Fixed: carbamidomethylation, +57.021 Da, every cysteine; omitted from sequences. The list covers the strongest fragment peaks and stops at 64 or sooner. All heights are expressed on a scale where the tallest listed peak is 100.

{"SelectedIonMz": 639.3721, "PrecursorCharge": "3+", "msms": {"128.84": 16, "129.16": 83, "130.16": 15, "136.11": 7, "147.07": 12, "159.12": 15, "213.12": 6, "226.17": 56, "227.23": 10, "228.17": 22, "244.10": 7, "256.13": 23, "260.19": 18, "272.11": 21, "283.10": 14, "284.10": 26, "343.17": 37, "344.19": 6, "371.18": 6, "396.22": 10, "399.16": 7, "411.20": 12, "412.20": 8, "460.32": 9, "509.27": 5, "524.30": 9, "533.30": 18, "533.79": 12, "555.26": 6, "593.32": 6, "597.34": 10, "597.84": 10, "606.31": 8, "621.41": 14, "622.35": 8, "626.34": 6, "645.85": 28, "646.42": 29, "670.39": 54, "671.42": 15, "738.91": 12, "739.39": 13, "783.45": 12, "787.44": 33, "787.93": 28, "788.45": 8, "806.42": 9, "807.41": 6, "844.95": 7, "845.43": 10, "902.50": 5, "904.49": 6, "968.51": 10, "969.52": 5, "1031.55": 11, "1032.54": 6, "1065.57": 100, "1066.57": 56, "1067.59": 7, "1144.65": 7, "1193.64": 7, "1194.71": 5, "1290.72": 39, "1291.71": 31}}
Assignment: VKDPWPKPGQLPLAELK
ID confidence: 0.99
Competing matches: none close
Elemental formula: C91H146N22O23
Precursor mass error: +0.7 ppm
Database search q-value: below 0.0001
Source protein: Nitroreductase (Tery_2657, Q111H3)
Observed mass: 1915.094 Da
Annotated peaks:
y1-H2O: 129.16
y1: 147.07
immonium W: 159.12
b2: 228.17
y2: 260.19
b3: 343.17
y3-H2O: 371.18
y4: 460.32
y10-H2O++: 524.30
y10++: 533.30
y5-H2O: 555.26
y11++: 597.34
y16+++: 606.31
b5: 626.34
y12++: 645.85
y6: 670.39
y6 isotope: 671.42
y13++: 739.39
y7: 783.45
y14++: 787.44
y15++: 845.43
y9: 968.51
y9 isotope: 969.52
y10: 1065.57
y10 isotope: 1066.57
y11: 1193.64
y11 isotope: 1194.71
y12: 1290.72
y12 isotope: 1291.71

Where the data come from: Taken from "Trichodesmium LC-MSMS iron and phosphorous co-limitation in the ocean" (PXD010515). organism=Trichodesmium erythraeum IMS101. The sample: strain: IMS101. The proteins had been digested by trypsin. MS/MS acquired on Orbitrap Fusion. Expect fragment mass errors of up to 0.5 m/z.